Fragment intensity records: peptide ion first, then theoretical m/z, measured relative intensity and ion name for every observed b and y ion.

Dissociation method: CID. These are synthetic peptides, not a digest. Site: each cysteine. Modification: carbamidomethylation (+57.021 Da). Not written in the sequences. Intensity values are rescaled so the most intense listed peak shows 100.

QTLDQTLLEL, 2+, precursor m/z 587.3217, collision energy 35
peak_mz:261.145 | abundance:34 | label:y2
peak_mz:343.198 | abundance:10 | label:b3
peak_mz:374.229 | abundance:59 | label:y3
peak_mz:458.225 | abundance:34 | label:b4
peak_mz:487.313 | abundance:14 | label:y4
peak_mz:687.331 | abundance:21 | label:b6
peak_mz:716.419 | abundance:3 | label:y6
peak_mz:800.415 | abundance:97 | label:b7
peak_mz:831.446 | abundance:7 | label:y7
peak_mz:913.499 | abundance:100 | label:b8
peak_mz:1042.542 | abundance:45 | label:b9

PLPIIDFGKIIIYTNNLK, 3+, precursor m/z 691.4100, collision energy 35
peak_mz:211.144 | abundance:3 | label:b2
peak_mz:421.281 | abundance:1 | label:b4
peak_mz:433.243 | abundance:1 | label:y7^2
peak_mz:488.283 | abundance:2 | label:y4
peak_mz:534.365 | abundance:3 | label:b5
peak_mz:547.834 | abundance:4 | label:b10^2
peak_mz:589.330 | abundance:5 | label:y5
peak_mz:604.376 | abundance:6 | label:b11^2
peak_mz:649.392 | abundance:3 | label:b6
peak_mz:660.918 | abundance:4 | label:b12^2
peak_mz:712.419 | abundance:3 | label:y12^2
peak_mz:742.450 | abundance:2 | label:b13^2
peak_mz:752.394 | abundance:10 | label:y6
peak_mz:769.932 | abundance:3 | label:y13^2
peak_mz:792.974 | abundance:1 | label:b14^2
peak_mz:796.460 | abundance:2 | label:b7
peak_mz:826.475 | abundance:6 | label:y14^2
peak_mz:865.478 | abundance:9 | label:y7
peak_mz:883.017 | abundance:2 | label:y15^2
peak_mz:931.543 | abundance:100 | label:y16^2
peak_mz:978.562 | abundance:2 | label:y8
peak_mz:981.577 | abundance:2 | label:b9
peak_mz:1094.661 | abundance:3 | label:b10
peak_mz:1207.745 | abundance:2 | label:b11

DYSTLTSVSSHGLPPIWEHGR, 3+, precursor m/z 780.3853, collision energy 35
peak_mz:279.098 | abundance:2 | label:b2
peak_mz:369.199 | abundance:2 | label:y3
peak_mz:447.733 | abundance:5 | label:y7^2
peak_mz:496.259 | abundance:100 | label:y8^2
peak_mz:498.242 | abundance:2 | label:y4
peak_mz:580.261 | abundance:2 | label:b5
peak_mz:581.312 | abundance:2 | label:y10^2
peak_mz:618.281 | abundance:2 | label:b12^2
peak_mz:649.841 | abundance:2 | label:y11^2
peak_mz:674.823 | abundance:4 | label:b13^2
peak_mz:681.309 | abundance:4 | label:b6
peak_mz:684.321 | abundance:7 | label:y5
peak_mz:693.357 | abundance:2 | label:y12^2
peak_mz:723.349 | abundance:3 | label:b14^2
peak_mz:736.873 | abundance:7 | label:y13^2
peak_mz:768.341 | abundance:10 | label:b7
peak_mz:771.875 | abundance:4 | label:b15^2
peak_mz:797.405 | abundance:2 | label:y6
peak_mz:829.924 | abundance:12 | label:y15^2
peak_mz:880.447 | abundance:31 | label:y16^2
peak_mz:894.458 | abundance:9 | label:y7
peak_mz:936.989 | abundance:12 | label:y17^2
peak_mz:987.513 | abundance:12 | label:y18^2
peak_mz:991.511 | abundance:23 | label:y8
peak_mz:1031.029 | abundance:32 | label:y19^2
peak_mz:1235.554 | abundance:2 | label:b12
peak_mz:1348.638 | abundance:29 | label:b13

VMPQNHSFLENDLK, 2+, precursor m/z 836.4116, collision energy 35
peak_mz:260.197 | abundance:2 | label:y2
peak_mz:489.267 | abundance:2 | label:y4
peak_mz:618.309 | abundance:2 | label:y5
peak_mz:706.817 | abundance:2 | label:b12^2
peak_mz:707.329 | abundance:2 | label:b6
peak_mz:721.357 | abundance:100 | label:y12^2
peak_mz:731.393 | abundance:1 | label:y6
peak_mz:786.877 | abundance:5 | label:y13^2
peak_mz:878.462 | abundance:2 | label:y7
peak_mz:965.494 | abundance:4 | label:y8
peak_mz:1054.514 | abundance:1 | label:b9
peak_mz:1102.553 | abundance:3 | label:y9
peak_mz:1183.556 | abundance:4 | label:b10
peak_mz:1216.596 | abundance:3 | label:y10
peak_mz:1412.626 | abundance:5 | label:b12
peak_mz:1441.707 | abundance:3 | label:y12
peak_mz:1525.710 | abundance:1 | label:b13

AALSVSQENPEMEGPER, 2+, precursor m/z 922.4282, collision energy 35
peak_mz:343.198 | abundance:1 | label:b4
peak_mz:401.214 | abundance:7 | label:y3
peak_mz:442.266 | abundance:4 | label:b5
peak_mz:458.236 | abundance:43 | label:y4
peak_mz:529.298 | abundance:1 | label:b6
peak_mz:587.278 | abundance:24 | label:y5
peak_mz:657.357 | abundance:4 | label:b7
peak_mz:658.283 | abundance:2 | label:y11^2
peak_mz:701.799 | abundance:4 | label:y12^2
peak_mz:718.319 | abundance:21 | label:y6
peak_mz:751.333 | abundance:6 | label:y13^2
peak_mz:786.399 | abundance:18 | label:b8
peak_mz:794.849 | abundance:13 | label:y14^2
peak_mz:847.361 | abundance:5 | label:y7
peak_mz:851.391 | abundance:12 | label:y15^2
peak_mz:900.442 | abundance:18 | label:b9
peak_mz:944.414 | abundance:100 | label:y8
peak_mz:997.495 | abundance:2 | label:b10
peak_mz:1058.457 | abundance:70 | label:y9
peak_mz:1126.537 | abundance:10 | label:b11
peak_mz:1187.500 | abundance:38 | label:y10
peak_mz:1257.578 | abundance:10 | label:b12
peak_mz:1315.558 | abundance:16 | label:y11
peak_mz:1386.621 | abundance:26 | label:b13
peak_mz:1402.590 | abundance:53 | label:y12
peak_mz:1443.642 | abundance:6 | label:b14
peak_mz:1501.659 | abundance:6 | label:y13
peak_mz:1588.691 | abundance:2 | label:y14
peak_mz:1669.737 | abundance:4 | label:b16